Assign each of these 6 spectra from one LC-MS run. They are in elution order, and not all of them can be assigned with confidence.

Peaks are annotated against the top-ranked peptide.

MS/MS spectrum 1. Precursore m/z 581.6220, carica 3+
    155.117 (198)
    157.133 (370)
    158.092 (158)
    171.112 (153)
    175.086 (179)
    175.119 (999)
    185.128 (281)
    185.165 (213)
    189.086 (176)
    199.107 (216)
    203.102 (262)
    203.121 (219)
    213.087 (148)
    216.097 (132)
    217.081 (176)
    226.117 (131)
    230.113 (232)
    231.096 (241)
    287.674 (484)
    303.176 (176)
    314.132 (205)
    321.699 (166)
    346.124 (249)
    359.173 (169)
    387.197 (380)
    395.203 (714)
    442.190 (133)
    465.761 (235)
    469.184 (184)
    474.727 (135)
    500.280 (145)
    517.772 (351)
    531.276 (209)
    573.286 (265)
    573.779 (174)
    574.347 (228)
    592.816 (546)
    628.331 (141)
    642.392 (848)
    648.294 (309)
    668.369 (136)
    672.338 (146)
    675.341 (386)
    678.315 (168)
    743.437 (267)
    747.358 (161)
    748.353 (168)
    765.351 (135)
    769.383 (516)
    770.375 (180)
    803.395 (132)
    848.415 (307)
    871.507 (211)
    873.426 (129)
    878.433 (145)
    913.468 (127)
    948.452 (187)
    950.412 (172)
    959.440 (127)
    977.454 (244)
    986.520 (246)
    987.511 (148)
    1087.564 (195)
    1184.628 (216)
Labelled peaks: nothing assigned
Rank 1: unidentified

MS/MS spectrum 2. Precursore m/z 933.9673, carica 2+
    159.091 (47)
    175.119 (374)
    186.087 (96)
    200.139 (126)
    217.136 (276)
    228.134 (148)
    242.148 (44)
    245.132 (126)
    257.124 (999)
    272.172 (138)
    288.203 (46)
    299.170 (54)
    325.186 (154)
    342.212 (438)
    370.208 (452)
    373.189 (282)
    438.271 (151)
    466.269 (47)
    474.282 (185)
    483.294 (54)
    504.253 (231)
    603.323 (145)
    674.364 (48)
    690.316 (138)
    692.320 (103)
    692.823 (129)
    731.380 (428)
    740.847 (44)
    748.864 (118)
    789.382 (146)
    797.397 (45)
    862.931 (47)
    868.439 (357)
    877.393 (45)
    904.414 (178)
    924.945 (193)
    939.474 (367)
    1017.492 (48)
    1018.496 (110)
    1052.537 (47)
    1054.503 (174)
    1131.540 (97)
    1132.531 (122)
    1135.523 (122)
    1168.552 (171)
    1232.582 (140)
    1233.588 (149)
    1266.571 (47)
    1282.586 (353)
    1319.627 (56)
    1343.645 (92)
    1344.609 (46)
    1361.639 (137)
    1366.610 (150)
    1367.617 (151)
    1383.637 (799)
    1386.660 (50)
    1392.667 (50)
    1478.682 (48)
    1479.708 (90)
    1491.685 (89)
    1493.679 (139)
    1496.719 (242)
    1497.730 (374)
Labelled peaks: nothing assigned
Rank 1: none found
Several fragments fit a peptide of similar m/z: AANLLTNNDAHGAEWIR (2+), giving 175.119 (y1) | 257.124 (b3) | 288.203 (y2) | 370.208 (b4) | 474.282 (y3) | 483.294 (b5) | 603.323 (y4) | 674.364 (y5) | 731.380 (y6) | 868.439 (y7) | 939.474 (y8) | 1054.503 (y9) | 1168.552 (y10) | 1282.586 (y11) | 1383.637 (y12) | 1496.719 (y13)

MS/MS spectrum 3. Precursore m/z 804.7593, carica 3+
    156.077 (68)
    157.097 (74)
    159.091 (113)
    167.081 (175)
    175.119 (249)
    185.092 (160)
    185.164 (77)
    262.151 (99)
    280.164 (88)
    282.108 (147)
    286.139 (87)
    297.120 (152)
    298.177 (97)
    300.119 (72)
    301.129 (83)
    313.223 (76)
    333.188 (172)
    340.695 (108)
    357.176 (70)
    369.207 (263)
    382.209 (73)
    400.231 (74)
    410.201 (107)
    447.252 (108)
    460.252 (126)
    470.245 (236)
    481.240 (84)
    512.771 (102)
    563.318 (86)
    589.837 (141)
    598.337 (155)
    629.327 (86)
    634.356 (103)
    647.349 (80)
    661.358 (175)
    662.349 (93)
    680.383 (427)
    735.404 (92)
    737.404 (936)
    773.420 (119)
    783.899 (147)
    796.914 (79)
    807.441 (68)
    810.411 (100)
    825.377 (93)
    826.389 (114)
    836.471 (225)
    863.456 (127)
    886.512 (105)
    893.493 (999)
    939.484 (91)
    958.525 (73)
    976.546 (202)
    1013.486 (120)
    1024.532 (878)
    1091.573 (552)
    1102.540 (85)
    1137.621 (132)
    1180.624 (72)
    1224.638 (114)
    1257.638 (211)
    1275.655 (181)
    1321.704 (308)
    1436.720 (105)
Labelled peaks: nothing assigned
Rank 1: no reliable match

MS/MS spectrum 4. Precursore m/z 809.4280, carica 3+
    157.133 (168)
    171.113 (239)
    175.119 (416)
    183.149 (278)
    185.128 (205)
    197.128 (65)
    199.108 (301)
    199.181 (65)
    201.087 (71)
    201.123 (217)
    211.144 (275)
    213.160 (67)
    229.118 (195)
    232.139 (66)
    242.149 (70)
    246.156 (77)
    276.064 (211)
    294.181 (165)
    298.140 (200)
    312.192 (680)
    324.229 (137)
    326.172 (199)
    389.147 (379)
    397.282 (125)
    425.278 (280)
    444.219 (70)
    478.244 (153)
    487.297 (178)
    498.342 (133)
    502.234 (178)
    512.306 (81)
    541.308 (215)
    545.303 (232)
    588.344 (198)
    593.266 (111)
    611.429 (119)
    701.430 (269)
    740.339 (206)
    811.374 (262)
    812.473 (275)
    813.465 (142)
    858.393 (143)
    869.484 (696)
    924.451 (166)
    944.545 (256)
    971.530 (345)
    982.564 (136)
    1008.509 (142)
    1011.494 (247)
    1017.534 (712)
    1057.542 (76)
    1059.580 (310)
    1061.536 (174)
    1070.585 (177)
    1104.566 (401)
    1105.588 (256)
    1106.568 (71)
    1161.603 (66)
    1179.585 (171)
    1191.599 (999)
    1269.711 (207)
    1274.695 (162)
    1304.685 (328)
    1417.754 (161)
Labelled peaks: 175.119 (y1 +R) | 246.156 (y2 +A) | 487.297 (y4 +QI) | 588.344 (y5 +T) | 701.430 (y6 +L) | 944.545 (y9 +GSV) | 1059.580 (y10 +D) | 1269.711 (y12 +PI) | 229.118 (b2 +VE) | 858.393 (b9) | 201.123 (a2)
Rank 1: VEGGGETLDVISPIDGSVLTQIAR
Reliability: 0.90
Runners-up: DC[Carbamidomethyl]LLVSLSGAAGTGAALGPEVAQLR (0.05)
More than one peptide fits the precursor and some of the fragments.
Calculated monoisotopic mass: 2425.2700 Da | Error: -3.2 ppm | Matched intensity: 17% | Bond coverage: 10 of 23 | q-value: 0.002 | Protein match: Aldehyde dehydrogenase family protein (SPOA0353, Q5LKM8) | Species: Ruegeria pomeroyi
Likely also present: TPLLSSPFLDEIAGR (2+), giving 199.108 (b2) | 232.139 (y2) | 312.192 (b3) | 425.278 (b4) | 512.306 (b5) | 545.303 (y5) | 1017.534 (y9) | 1104.566 (y10) | 1191.599 (y11) | 1304.685 (y12)

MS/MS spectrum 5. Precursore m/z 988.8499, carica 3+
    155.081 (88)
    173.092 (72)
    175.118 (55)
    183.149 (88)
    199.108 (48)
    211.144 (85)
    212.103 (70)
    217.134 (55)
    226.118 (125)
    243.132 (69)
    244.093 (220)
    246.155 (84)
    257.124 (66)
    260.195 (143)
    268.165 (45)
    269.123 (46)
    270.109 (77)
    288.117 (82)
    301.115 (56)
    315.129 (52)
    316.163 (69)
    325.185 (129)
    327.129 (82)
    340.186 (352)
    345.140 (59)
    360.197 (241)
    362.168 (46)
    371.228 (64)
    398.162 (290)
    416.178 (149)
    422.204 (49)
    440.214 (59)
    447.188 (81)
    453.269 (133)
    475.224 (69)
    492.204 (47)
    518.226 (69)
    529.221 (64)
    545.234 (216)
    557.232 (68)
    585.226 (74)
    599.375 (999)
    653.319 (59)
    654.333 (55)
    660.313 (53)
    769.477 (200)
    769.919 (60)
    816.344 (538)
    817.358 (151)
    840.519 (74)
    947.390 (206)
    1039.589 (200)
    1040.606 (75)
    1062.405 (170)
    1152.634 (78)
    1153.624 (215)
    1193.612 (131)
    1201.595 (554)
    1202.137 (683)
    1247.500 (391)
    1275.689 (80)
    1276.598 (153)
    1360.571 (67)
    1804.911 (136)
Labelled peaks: nothing assigned
Rank 1: no confident match

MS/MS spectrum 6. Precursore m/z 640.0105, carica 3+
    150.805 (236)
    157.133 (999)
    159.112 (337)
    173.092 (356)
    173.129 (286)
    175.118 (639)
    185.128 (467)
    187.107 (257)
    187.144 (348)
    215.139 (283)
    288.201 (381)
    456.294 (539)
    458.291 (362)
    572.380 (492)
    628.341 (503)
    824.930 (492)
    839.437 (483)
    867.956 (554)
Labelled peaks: nothing assigned
Rank 1: not identified

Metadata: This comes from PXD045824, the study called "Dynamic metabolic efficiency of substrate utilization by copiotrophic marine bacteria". Species listed for the study: Alteromonas macleodii and Ruegeria pomeroyi DSS-3. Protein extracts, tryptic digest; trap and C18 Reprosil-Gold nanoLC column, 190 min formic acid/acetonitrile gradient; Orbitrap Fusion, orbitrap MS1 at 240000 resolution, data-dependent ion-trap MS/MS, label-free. The sample: strain: DSS-3; material: cells; medium: acetate. Enzyme used for proteolysis: trypsin. Which instrument? Orbitrap Fusion.